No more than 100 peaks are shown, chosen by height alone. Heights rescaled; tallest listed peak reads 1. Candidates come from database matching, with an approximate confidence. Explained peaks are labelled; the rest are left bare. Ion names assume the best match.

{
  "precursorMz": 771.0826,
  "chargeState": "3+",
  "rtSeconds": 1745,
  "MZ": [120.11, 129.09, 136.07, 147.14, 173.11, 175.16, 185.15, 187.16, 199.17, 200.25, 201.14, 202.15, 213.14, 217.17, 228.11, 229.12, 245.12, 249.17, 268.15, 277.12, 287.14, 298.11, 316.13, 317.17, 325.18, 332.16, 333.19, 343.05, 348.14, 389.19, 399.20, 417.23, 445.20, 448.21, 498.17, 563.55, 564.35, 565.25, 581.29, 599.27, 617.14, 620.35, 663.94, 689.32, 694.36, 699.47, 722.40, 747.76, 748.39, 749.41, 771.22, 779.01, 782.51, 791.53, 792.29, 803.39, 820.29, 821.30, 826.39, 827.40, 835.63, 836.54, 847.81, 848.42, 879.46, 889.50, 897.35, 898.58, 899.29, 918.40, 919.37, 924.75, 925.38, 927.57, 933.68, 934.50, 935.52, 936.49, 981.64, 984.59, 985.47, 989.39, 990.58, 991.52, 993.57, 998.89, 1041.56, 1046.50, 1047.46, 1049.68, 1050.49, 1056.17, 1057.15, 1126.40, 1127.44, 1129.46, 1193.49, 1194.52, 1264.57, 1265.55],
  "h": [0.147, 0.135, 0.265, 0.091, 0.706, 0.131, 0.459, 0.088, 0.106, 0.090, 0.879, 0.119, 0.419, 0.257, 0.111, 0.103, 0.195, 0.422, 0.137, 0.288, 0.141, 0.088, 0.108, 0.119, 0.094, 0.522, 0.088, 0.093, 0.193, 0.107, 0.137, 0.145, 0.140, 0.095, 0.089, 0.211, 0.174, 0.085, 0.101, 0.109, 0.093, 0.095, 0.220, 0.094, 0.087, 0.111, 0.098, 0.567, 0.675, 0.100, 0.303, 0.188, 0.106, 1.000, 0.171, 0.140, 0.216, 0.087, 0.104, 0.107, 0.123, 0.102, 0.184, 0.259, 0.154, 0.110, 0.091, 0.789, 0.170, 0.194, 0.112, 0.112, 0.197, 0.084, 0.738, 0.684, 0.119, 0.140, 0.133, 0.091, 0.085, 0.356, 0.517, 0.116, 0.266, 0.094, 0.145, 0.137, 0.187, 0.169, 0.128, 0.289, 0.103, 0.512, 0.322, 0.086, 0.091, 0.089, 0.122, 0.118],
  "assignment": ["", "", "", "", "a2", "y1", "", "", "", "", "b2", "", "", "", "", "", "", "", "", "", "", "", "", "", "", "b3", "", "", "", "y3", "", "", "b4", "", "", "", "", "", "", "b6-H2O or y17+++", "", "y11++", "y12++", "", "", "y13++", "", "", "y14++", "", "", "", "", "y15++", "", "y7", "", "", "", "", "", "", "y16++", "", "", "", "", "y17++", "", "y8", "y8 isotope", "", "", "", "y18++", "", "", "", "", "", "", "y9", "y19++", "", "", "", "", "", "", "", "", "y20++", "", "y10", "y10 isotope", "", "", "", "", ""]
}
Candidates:
* TVMLATISPASIHADETLATLR (confidence 99%)
Formula: C100H171N27O33S; Calculated mass: 2310.2253 Da; Backbone bonds with an ion: 16 of 21; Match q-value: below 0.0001; Protein: Kinesin-like protein (neb, Q7JMZ1); Location: 489-510; Species: Drosophila melanogaster; Measured neutral mass: 2310.226 Da; Residues whose order the peaks leave open: T1-V2, E16-A19, T20-L21

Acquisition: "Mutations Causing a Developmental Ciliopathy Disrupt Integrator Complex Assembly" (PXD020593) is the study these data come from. Species in the dataset: Drosophila melanogaster and Homo sapiens. The sample: strain: S2. The proteins had been digested by trypsin. Note that the instrument was Orbitrap Fusion. Low-resolution MS/MS; allow 0.5 m/z on fragment masses.